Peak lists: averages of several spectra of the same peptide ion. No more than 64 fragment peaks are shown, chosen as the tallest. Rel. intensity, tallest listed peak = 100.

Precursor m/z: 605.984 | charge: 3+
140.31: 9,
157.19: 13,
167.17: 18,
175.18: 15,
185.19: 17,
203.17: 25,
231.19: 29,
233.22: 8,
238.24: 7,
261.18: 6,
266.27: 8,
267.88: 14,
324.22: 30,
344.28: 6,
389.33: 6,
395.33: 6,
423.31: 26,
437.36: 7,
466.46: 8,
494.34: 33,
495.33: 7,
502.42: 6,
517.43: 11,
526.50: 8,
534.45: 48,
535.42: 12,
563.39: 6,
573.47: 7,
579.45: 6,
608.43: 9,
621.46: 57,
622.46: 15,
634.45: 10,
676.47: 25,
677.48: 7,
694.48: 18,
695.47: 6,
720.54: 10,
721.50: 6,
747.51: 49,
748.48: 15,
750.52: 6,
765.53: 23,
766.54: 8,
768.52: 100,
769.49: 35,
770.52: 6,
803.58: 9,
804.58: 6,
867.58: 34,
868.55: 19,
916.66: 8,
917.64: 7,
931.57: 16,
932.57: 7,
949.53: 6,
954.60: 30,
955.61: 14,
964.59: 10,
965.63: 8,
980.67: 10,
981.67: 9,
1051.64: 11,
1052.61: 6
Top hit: DAHVALSAPSVFSPYVR (99%)
Modified residues: none
Order taken from the database: D1-H3, L6-S7, Y15-V16
Labelled peaks: 175.18 [y1]; 437.36 [y3]; 534.45 [y4]; 267.88 [y4++]; 621.46 [y5]; 768.52 [y6]; 867.58 [y7]; 954.60 [y8]; 1051.64 [y9]; 526.50 [y9++]; 324.22 [b3]; 423.31 [b4]; 494.34 [b5]; 694.48 [b7]; 765.53 [b8]; 949.53 [b10]; 157.19 [y1-H2O]; 750.52 [y6-H2O]; 676.47 [b7-H2O]; 931.57 [b10-H2O]; 395.33 [a4]; 579.45 [a6]; 517.43 [y9-H2O++ or y4-NH3]; 495.33 [b5 13C]; 535.42 [y4 13C]; 622.46 [y5 13C]; 677.48 [b7-H2O 13C]; 695.47 [b7 13C]; 766.54 [b8 13C]; 769.49 [y6 13C]; 868.55 [y7 13C]; 932.57 [b10-H2O 13C]; 955.61 [y8 13C]; 1052.61 [y9 13C]

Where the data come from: Taxonomy: Zea mays. Fragmented by HCD. MS2 resolution: low (0.5 m/z tolerance).